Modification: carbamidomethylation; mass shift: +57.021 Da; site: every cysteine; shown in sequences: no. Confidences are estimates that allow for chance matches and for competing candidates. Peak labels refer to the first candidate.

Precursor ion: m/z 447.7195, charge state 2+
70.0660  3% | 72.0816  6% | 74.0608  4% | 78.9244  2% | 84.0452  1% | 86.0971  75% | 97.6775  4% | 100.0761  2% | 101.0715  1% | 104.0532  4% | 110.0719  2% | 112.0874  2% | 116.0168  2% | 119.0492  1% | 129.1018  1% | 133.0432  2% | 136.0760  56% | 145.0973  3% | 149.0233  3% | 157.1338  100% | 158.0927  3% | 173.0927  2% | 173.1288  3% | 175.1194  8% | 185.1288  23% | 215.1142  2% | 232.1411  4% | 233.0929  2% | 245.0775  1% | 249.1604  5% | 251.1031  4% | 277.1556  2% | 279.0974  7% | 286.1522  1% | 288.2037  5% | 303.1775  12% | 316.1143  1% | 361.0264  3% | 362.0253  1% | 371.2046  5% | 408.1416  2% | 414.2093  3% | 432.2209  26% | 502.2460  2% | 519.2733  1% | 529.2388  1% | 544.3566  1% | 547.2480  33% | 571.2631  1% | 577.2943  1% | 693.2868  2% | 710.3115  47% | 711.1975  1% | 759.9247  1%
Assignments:
175.1194 y1 +R
232.1411 y2 +G
303.1775 y3 +A
432.2209 y4 +E
547.2480 y5 +D
710.3115 y6 +Y
185.1288 b2 +AL
158.0927 y1-17
215.1142 y2-17
286.1522 y3-17
414.2093 y4-18
529.2388 y5-18
693.2868 y6-17
157.1338 a2
245.0775 DE internal
249.1604 LY-28 internal
251.1031 YD-28 internal
277.1556 LY internal
279.0974 YD internal
316.1143 DEA internal
408.1416 YDE internal
84.0452 immonium E-18
86.0971 immonium L/I
112.0874 immonium R-17
136.0760 immonium Y
Matches:
1. ALYDEAGR 99%
Chemical formula: C38H59N11O14
Intensity explained: 86%
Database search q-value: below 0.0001
From protein: Enoyl-CoA hydratase/isomerase domain-containing protein (LtaPh_3633800, A0A640KUU3)
Location: 1015-1022
Organism: Leishmania tarentolae
Observed mass: 893.424 Da
Order taken from the database: A1-L2

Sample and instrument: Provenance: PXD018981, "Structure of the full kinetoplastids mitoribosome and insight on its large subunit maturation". The study's record names Leishmania tarentolae and Trypanosoma cruzi cruzi. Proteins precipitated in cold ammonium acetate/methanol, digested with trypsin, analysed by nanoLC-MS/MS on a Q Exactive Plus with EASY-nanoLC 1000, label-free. Digestion: trypsin. The data were collected using HCD fragmentation.